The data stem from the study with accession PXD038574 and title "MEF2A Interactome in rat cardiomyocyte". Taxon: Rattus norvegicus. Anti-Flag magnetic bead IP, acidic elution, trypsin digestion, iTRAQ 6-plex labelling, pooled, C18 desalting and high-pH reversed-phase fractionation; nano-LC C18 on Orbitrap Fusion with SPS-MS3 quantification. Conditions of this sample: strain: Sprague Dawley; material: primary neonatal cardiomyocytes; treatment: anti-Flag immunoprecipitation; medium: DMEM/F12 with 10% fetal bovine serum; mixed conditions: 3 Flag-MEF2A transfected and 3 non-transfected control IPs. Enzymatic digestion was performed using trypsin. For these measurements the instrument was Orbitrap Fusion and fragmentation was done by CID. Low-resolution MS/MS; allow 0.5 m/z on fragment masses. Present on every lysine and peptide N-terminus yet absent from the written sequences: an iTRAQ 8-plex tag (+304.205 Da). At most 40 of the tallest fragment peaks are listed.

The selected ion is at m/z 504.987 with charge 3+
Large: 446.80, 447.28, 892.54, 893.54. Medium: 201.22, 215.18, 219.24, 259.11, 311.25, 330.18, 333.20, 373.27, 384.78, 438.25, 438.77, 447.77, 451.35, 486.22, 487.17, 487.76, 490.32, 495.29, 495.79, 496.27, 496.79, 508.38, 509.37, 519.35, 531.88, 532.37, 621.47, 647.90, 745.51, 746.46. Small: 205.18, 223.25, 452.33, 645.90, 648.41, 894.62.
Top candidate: VDLLFLGK
Probability: 99%
PTMs: only the fixed ones; Chemical formula: C58[13C]14H121N15[15N]2O17; Calculated mass: 1511.9537 Da; Intensity explained: 54%; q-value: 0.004; Taxon: Rattus norvegicus; Observed mass: 1511.939 Da; Order not shown by the fragments: V1-D2
Fragment assignments: 311.25: y3++ | 373.27: b4++ | 384.78: y4++ | 446.80: b5++ | 451.35: y1 | 452.33: y1 13C | 490.32: y2-H2O | 508.38: y2 | 519.35: b2 | 531.88: b7++ | 621.47: y3 | 745.51: b4 | 746.46: b4 13C | 892.54: b5 | 893.54: b5 13C